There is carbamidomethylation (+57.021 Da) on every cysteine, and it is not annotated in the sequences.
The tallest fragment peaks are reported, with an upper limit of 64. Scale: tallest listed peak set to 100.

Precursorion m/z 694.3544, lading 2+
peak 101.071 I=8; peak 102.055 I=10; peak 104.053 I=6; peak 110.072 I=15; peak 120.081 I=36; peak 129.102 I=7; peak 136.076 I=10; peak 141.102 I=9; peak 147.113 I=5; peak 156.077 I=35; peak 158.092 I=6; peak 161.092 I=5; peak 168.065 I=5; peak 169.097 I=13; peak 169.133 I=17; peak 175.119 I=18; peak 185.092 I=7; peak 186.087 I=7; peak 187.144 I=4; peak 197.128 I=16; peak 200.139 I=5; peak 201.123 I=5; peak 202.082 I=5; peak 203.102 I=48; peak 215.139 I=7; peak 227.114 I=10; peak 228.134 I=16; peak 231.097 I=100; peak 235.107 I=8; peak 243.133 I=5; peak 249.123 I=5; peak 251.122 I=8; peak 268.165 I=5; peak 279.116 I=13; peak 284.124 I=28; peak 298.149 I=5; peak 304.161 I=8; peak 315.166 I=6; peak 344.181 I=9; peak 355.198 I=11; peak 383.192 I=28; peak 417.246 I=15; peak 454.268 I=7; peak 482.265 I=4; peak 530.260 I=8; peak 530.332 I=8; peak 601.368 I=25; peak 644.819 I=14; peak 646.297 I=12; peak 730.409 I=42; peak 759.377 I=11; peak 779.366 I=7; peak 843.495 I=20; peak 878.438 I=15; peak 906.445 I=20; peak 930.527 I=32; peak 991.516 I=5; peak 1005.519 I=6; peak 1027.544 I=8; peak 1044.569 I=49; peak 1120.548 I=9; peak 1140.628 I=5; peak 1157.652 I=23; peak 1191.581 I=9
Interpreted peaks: H immonium = 110.072, F immonium = 120.081, y1 = 156.077, a2 = 169.133, b2 = 197.128, y2 = 227.114, b3 = 268.165, internal PAD = 284.124, y3 = 298.149, internal INS = 315.166, a4 = 355.198, b4 = 383.192, a5 = 454.268, b5 = 482.265, internal PADVF = 530.260, y12++ = 644.819, y6 = 646.297, y7 = 759.377, y8 = 906.445, y9 = 1005.519, y10 = 1120.548, y11 = 1191.581
Match: VPADVFINSFAAH, 99%
Modifications: none
Explained intensity: 34%
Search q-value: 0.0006
Observed mass: 1386.694 Da
Specificity: one end was not made by the enzyme

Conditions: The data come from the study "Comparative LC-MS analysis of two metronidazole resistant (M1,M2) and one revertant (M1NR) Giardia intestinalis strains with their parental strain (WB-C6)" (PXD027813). Sample source (organism): Giardia lamblia ATCC 50803. Recorded for this sample: material: trophozoite cells; medium: TYI-S-33; strain: WB-C6; genotype: parental, metronidazole sensitive. Digested with trypsin. Instrument and fragmentation method: Q Exactive Plus, HCD.